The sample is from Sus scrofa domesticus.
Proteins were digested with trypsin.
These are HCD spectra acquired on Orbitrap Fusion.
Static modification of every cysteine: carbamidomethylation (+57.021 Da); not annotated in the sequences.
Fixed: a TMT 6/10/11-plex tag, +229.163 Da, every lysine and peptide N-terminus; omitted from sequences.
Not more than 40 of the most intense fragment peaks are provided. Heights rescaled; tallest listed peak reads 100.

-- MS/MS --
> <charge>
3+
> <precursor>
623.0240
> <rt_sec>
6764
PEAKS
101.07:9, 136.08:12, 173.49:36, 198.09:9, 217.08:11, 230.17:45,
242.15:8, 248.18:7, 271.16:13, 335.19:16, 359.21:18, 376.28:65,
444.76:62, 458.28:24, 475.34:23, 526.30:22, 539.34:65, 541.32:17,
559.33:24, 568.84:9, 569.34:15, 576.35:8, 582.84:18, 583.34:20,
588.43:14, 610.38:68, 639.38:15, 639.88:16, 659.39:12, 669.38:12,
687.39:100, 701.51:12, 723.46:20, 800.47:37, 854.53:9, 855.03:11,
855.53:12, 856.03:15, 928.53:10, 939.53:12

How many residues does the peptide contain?
It has 12 residues.

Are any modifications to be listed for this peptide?
No, none.

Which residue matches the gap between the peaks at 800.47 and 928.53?
The interval measures 128.06 and matches glutamine (Q), residue mass 128.06.

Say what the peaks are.
376.28  y1
539.34  y2
610.38  y3
723.46  y4
939.53  y6
359.21  b1
458.28  b2
559.33  b3
687.39  b4
800.47  b5
928.53  b6
541.32  b3-18
669.38  b4-18
659.39  a4
217.08  SE internal
242.15  QL internal
101.07  imm Q
136.08  imm Y
230.17  whole tag

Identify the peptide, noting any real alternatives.
EVTQLQSEIAYK
Estimated confidence: confident

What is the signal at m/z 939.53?
m/z 939.53 = y6; the last 6 residues (SEIAYK), charge 1+.

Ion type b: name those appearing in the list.
b1, b2, b3, b4, b5 and b6.